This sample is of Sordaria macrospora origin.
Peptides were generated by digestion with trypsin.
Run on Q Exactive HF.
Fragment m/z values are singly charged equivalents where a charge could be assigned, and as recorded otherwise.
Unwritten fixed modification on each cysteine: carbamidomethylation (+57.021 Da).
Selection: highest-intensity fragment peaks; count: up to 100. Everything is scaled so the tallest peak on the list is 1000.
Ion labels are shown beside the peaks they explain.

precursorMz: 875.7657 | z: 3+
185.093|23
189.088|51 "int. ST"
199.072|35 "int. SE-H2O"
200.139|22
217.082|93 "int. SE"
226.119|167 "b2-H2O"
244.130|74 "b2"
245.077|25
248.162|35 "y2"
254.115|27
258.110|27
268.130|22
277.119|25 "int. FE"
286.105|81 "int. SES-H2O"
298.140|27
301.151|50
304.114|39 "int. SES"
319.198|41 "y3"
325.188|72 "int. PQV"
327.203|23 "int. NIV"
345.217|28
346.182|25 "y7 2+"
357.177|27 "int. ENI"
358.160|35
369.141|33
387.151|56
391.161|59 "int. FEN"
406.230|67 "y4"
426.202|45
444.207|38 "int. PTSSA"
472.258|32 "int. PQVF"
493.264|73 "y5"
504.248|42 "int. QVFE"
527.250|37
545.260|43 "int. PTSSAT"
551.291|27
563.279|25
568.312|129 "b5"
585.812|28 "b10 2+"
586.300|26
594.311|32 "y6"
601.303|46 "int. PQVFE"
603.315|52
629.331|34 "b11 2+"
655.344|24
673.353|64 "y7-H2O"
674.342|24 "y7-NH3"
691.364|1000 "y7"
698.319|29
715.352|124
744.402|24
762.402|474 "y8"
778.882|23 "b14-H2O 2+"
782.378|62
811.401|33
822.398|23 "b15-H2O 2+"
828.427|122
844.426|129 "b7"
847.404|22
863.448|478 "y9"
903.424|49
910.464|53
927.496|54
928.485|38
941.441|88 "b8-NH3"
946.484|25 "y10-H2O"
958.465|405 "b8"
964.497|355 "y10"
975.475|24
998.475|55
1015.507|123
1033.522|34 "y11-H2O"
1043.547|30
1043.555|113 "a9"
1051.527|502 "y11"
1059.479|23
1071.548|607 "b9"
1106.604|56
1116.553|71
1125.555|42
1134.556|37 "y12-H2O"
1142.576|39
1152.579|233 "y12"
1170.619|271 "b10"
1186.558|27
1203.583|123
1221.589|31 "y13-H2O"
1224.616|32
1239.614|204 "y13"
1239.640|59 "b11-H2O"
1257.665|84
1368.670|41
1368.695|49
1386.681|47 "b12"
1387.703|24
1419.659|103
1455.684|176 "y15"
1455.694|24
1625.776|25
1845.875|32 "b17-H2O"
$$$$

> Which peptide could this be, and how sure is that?
DKPQVFENIVSESTSTTAPTSSATK
Est. probability: 0.99